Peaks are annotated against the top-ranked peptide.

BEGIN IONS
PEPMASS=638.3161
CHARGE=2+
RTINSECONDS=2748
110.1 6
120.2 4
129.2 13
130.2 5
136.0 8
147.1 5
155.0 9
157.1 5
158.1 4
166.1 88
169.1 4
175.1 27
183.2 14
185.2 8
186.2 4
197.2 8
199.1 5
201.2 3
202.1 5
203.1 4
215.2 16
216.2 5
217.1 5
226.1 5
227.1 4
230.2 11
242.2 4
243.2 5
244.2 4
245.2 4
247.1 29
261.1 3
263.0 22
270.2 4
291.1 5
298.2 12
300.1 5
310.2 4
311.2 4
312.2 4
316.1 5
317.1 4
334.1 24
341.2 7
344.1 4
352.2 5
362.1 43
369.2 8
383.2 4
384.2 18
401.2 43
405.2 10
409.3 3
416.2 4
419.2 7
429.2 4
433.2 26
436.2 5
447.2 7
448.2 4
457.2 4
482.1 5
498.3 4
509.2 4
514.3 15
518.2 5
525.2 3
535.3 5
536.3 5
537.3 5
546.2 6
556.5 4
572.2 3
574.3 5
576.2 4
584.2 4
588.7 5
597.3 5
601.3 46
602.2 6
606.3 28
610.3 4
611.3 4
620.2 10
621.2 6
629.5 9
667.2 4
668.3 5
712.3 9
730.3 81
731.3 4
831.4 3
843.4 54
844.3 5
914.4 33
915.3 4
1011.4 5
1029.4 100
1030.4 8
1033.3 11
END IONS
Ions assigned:
- 175.1: y1 +R
- 401.2: y3 +PE
- 514.3: y4 +L
- 601.3: y5 +S
- 730.3: y6 +E
- 843.4: y7 +I
- 914.4: y8 +A
- 1029.4: y9 +D
- 247.1: b2 +VM[Oxidation]
- 362.1: b3 +D
- 433.2: b4 +A
- 546.2: b5 +I
- 157.1: y1-H2O
- 384.2: y3-NH3
- 584.2: y5-NH3
- 712.3: y6-H2O
- 1011.4: y9-H2O
- 344.1: b3-H2O
- 334.1: a3
- 405.2: a4
- 629.5: precursor-H2O^2+
- 602.2: y5 isotope
- 731.3: y6 isotope
- 844.3: y7 isotope
- 915.3: y8 isotope
- 1030.4: y9 isotope
Best match: VM[Oxidation]DAIESLPER
How sure: 0.99
Mods: oxidation on M2; Formula: C53H90N14O20S; Precursor mass error: -0.0 ppm; Observed mass: 1274.618 Da; Stretches of unproven order: V1-M2, P9-E10

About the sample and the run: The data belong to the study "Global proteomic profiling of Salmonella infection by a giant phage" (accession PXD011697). Origin (species): Salmonella phage SPN3US. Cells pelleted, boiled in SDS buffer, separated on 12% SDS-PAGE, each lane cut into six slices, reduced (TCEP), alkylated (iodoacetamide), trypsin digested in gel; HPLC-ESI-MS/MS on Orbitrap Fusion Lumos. Conditions of this sample: material: cells; medium: M9CA medium with glucose. Cleavage enzyme: trypsin. Instrument of acquisition: Orbitrap Fusion Lumos. Fragments were measured at unit resolution, so match them within 0.5 m/z.